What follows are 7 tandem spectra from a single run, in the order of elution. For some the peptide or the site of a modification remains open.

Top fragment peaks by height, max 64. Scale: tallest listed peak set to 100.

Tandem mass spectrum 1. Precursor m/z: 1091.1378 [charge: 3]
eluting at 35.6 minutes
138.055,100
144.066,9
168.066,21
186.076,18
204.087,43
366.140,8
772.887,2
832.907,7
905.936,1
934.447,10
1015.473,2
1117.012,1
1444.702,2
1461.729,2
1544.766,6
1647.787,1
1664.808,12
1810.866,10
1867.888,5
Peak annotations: none
ID: no reliable match

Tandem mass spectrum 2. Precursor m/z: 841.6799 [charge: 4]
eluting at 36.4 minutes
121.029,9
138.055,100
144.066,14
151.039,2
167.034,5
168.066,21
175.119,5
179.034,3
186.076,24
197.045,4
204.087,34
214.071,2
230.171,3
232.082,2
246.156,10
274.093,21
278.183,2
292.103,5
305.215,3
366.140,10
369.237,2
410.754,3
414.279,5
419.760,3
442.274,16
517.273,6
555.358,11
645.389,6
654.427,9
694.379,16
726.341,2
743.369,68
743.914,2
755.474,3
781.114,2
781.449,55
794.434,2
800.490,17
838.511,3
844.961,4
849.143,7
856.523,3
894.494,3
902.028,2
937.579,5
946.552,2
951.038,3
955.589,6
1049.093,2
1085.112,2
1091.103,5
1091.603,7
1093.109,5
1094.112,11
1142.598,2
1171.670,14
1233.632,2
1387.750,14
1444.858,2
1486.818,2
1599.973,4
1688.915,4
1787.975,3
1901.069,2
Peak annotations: 175.119 y1 | 246.156 y2 | 517.273 y5 | 743.369 y7 | 1387.750 y10 | 694.379 y10++ | 1486.818 y11 | 743.914 y11++ | 794.434 y12++ | 1688.915 y13 | 844.961 y13++ | 1787.975 y14 | 894.494 y14++ | 1901.069 y15 | 951.038 y15++ | 442.274 b1 | 555.358 b2 | 278.183 b2++ | 654.427 b3 | 755.474 b4 | 856.523 b5 | 955.589 b6 | 1599.973 b9 | 800.490 b9++ | 1049.093 b14++ | 726.341 y7-NH3 | 369.237 b4-H2O++ | 838.511 b5-H2O | 419.760 b5-H2O++ | 937.579 b6-H2O | 414.279 a1 | 138.055 oxonium HexNAc fragment | 144.066 oxonium HexNAc fragment | 168.066 oxonium HexNAc-2H2O | 186.076 oxonium HexNAc-H2O | 204.087 oxonium HexNAc | 274.093 oxonium NeuAc-H2O | 292.103 oxonium NeuAc | 366.140 oxonium HexHexNAc | 781.449 Y0+++ | 849.143 Y1+++ | 1171.670 Y0++ | 645.389 int. PK[TMTpro]D | 305.215 intact tag
ID: [TMTpro]-HLVTTVPK[TMTpro]DPEAAEAR with O-linked sugar of composition HexNAc2Hex2NeuAc1 (+1021.360 Da) (unlocalised)
Probability correct: 0.90

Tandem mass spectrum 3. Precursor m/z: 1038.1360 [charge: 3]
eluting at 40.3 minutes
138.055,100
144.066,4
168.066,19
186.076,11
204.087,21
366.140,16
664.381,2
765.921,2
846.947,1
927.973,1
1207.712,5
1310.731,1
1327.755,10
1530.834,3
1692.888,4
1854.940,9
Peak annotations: none
ID: not identified

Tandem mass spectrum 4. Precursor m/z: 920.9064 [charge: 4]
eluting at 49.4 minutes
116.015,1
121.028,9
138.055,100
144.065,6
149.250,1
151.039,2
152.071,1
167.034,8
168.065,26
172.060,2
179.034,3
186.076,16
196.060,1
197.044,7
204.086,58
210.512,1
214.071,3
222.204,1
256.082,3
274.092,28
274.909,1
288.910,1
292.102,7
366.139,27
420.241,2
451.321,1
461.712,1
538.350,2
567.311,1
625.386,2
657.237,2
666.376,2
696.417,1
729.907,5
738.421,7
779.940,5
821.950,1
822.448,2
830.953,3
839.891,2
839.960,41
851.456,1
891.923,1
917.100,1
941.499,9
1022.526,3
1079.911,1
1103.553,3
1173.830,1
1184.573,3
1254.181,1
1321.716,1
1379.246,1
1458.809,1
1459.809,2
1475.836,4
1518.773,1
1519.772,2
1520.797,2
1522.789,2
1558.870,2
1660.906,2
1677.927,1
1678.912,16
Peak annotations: 451.321 y1 | 538.350 y2 | 625.386 y3 | 696.417 y4 | 420.241 b1 | 567.311 b2 | 666.376 b3 | 851.456 b5 | 138.055 oxonium HexNAc fragment | 144.065 oxonium HexNAc fragment | 168.065 oxonium HexNAc-2H2O | 186.076 oxonium HexNAc-H2O | 204.086 oxonium HexNAc | 274.092 oxonium NeuAc-H2O | 292.102 oxonium NeuAc | 366.139 oxonium HexHexNAc | 657.237 oxonium HexHexNAcNeuAc | 738.421 Y0++ | 839.960 Y1++ | 941.499 Y2++ | 1022.526 Y3++ | 1103.553 Y4++ | 1184.573 Y5++ | 1475.836 Y0 | 1678.912 Y1
ID: [TMTpro]-DFVN[Glycan:HexNAc4Hex5NeuAc2]ASSK[TMTpro]
Probability correct: 0.90
PTMs: a TMTpro tag on the N-terminus, an N-glycan of composition HexNAc4Hex5NeuAc2 on N4 and a TMTpro tag on K8
Calculated monoisotopic mass: 3679.6001 Da
Cleavages seen: 7 of 7

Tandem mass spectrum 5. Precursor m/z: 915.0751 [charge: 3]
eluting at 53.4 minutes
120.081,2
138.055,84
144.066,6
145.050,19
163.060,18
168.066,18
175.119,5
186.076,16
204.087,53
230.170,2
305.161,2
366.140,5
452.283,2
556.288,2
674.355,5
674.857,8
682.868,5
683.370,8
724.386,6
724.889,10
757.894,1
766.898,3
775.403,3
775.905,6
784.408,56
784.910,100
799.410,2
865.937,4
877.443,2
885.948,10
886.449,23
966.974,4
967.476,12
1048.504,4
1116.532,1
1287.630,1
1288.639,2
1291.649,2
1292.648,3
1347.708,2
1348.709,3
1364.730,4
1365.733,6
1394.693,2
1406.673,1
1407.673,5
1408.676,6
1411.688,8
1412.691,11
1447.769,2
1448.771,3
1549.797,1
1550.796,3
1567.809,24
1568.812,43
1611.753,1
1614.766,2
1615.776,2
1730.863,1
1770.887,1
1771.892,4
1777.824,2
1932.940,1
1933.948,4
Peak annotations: 175.119 y1 | 556.288 y4 | 799.410 y7 | 452.283 b1 | 305.161 y2-NH3 | 724.386 y6-H2O | 138.055 oxonium HexNAc fragment | 144.066 oxonium HexNAc fragment | 168.066 oxonium HexNAc-2H2O | 186.076 oxonium HexNAc-H2O | 204.087 oxonium HexNAc | 366.140 oxonium HexHexNAc | 682.868 Y0++ | 784.408 Y1++ | 885.948 Y2++ | 966.974 Y3++ | 1364.730 Y0 | 1567.809 Y1 | 1770.887 Y2 | 1932.940 Y3 | 120.081 imm F | 683.370 Y0++ 13C | 784.910 Y1++ 13C | 1365.733 Y0 13C | 1568.812 Y1 13C
ID: [TMTpro]-FN[Glycan:HexNAc2Hex6]GSVSFFR
Probability correct: 0.90
PTMs: a TMTpro tag on the N-terminus and an N-glycan of composition HexNAc2Hex6 on N2
Calculated monoisotopic mass: 2742.1966 Da
Cleavages seen: 4 of 8

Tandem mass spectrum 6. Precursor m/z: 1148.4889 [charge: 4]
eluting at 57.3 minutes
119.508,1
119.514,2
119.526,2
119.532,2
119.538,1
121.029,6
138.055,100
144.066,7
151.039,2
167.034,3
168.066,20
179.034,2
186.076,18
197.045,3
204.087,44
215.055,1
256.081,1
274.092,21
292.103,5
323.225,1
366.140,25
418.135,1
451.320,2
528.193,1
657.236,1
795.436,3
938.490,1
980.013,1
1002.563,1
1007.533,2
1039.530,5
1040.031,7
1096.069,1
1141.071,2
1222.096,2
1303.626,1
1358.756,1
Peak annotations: 451.320 y1 | 795.436 y4 | 138.055 oxonium HexNAc fragment | 144.066 oxonium HexNAc fragment | 168.066 oxonium HexNAc-2H2O | 186.076 oxonium HexNAc-H2O | 204.087 oxonium HexNAc | 274.092 oxonium NeuAc-H2O | 292.103 oxonium NeuAc | 366.140 oxonium HexHexNAc | 528.193 oxonium Hex2HexNAc | 657.236 oxonium HexHexNAcNeuAc | 1039.530 Y1++ | 1141.071 Y2++ | 1222.096 Y3++ | 1040.031 Y1++ 13C
ID: [TMTpro]-LGNWSAM[Oxidation]PSC[Carbamidomethyl]K[TMTpro] carrying about 2716 Da of N-glycan of unsettled composition
Probability correct: 0.90

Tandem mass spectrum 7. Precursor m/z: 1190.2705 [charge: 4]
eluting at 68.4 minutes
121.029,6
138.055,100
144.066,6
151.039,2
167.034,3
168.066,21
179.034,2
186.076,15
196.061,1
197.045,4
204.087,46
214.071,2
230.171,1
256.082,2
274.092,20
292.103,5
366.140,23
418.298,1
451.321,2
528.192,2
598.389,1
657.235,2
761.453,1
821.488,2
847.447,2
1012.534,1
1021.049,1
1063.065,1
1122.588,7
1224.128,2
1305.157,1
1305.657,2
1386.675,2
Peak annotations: none
ID: not identified

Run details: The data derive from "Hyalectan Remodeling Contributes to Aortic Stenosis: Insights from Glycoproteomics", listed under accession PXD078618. Taxon: Homo sapiens. Glycoproteomic profiling of human aortic valve leaflets to study extracellular matrix and proteoglycan (hyalectan) remodeling in calcific aortic valve disease. Control valves from transplant donors were compared with noncalcified and calcified regions of diseased valves, multiplexed by TMTpro labelling with a pooled reference channel. The sample: material: aortic valve leaflet; extract: guanidine HCl extract, glycopeptide enriched (HILIC-Z); multiplexed groups: control valve, noncalcified and calcified regions of diseased valve, pooled reference. Proteins were proteolysed with trypsin. Note that the data were acquired on Orbitrap Ascend with HCD fragmentation.